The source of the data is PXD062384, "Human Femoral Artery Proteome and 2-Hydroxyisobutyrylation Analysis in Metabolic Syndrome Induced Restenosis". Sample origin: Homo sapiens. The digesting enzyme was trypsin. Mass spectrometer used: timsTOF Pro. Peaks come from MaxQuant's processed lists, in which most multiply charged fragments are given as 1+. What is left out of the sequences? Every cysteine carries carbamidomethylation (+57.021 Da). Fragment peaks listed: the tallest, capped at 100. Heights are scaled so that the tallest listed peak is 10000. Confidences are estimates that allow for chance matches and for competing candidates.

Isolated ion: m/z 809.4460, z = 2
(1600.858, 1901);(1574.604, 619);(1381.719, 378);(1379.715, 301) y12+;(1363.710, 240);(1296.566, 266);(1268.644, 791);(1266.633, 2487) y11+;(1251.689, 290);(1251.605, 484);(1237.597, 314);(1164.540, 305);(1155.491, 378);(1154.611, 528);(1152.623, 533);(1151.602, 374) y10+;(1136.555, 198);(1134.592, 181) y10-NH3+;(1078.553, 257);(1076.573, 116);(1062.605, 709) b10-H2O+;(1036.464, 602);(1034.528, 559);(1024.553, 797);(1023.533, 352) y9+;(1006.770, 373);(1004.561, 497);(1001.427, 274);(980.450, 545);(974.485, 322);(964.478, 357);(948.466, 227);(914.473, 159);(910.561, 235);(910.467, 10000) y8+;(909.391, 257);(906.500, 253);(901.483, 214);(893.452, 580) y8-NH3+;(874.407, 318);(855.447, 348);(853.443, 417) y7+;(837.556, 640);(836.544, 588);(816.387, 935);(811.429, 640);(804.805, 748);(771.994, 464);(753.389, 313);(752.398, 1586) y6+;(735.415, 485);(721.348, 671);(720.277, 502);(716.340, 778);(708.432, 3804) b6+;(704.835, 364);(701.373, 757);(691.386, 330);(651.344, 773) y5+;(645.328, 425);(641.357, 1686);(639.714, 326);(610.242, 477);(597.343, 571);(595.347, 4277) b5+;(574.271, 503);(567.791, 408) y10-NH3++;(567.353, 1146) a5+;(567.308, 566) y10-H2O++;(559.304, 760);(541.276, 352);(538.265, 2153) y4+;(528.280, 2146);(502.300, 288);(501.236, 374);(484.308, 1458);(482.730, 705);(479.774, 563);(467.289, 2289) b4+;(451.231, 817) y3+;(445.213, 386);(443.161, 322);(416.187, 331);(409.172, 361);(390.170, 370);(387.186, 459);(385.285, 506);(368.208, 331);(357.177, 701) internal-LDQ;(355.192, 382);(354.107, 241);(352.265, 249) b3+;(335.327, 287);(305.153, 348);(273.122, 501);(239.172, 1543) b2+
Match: (+26.02)-VLLDQLGTTISFER 90%
Modifications: an acetaldehyde adduct on the N-terminus
Calculated monoisotopic mass: 1616.8774 Da
Mass error: +0.0 ppm
Share of listed intensity explained: 49%
Cleavages seen: 10 of 13
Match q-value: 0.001
Taxon: Homo sapiens
Neutral mass: 1616.877 Da
Residues the ladder does not order: V1-L2, F12-R14